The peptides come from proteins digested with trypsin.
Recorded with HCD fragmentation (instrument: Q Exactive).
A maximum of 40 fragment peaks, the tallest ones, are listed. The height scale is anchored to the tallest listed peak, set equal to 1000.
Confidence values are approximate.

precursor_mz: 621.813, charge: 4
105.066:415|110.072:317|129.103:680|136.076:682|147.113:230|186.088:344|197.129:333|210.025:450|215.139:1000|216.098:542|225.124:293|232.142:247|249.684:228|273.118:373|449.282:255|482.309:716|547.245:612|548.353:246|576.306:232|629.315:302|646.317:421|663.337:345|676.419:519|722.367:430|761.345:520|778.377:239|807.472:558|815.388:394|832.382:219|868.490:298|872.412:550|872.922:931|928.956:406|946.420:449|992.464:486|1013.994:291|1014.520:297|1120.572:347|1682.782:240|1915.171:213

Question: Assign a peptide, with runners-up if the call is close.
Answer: ELSQGLINADVSHKVDDSSGSIGR
Match probability: 99%

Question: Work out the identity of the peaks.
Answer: 215.139: a2, 872.922: y17++ M+1, 872.412: y17++, 216.098: int SQ, 761.345: y8-NH3, 992.464: y10, 722.367: y14++, 646.317: y7-NH3, 928.956: y18++, 815.388: y16++, 273.118: int SQG, 1120.572: y11, 663.337: y7, 186.088: int QG, 110.072: imm H, 629.315: y12++, 225.124: b2-H2O, 1013.994: y20++, 232.142: y2, 778.377: y8, 576.306: y6

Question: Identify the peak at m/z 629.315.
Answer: What appears at m/z 629.315 is y12++, namely the last 12 residues (HKVDDSSGSIGR), charge 2+.

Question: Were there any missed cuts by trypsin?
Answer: 1; cleavage was missed after K14.